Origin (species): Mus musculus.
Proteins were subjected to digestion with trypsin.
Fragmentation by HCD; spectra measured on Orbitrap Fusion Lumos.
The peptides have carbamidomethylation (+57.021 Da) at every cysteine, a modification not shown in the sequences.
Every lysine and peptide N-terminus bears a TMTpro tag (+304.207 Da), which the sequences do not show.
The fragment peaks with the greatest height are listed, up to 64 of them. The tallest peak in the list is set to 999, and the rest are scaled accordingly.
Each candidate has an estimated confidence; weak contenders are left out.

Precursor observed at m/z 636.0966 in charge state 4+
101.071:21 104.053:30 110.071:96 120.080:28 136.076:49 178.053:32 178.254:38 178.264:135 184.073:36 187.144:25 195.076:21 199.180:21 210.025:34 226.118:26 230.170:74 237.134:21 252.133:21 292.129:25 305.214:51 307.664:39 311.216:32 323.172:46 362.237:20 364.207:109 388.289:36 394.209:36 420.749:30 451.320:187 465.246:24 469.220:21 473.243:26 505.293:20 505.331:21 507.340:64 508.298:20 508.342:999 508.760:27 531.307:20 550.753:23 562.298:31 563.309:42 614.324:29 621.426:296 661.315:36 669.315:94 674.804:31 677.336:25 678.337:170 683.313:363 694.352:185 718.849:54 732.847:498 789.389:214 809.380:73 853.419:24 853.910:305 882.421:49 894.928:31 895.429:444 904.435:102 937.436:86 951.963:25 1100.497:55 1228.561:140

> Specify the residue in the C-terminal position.
Lysine (K)

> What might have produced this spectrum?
{"GSNDMQYQHVIETLIGK": "confident, 99%"}

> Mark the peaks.
451.32 = y1, 508.34 = y2, 621.43 = y3, 311.22 = y3++, 362.24 = b1, 563.31 = b3, 678.34 = b4, 809.38 = b5, 937.44 = b6, 1100.50 = b7, 1228.56 = b8, 683.31 = b9++, 732.85 = b10++, 789.39 = b11++, 853.91 = b12++, 904.44 = b13++, 661.32 = b4-NH3, 674.80 = b9-NH3++, 895.43 = b13-H2O++, 951.96 = b14-H2O++, 237.13 = int HV, 292.13 = int QY, 101.07 = immonium Q, 104.05 = immonium M, 110.07 = immonium H, 136.08 = immonium Y, 305.21 = tag ion

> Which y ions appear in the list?
y1, y2 and y3.

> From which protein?
T-complex protein 1 subunit epsilon (Cct5, P80316), residues 497 to 513.

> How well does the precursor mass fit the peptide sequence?
The deviation from the calculated m/z of 636.0961 is +0.7 ppm.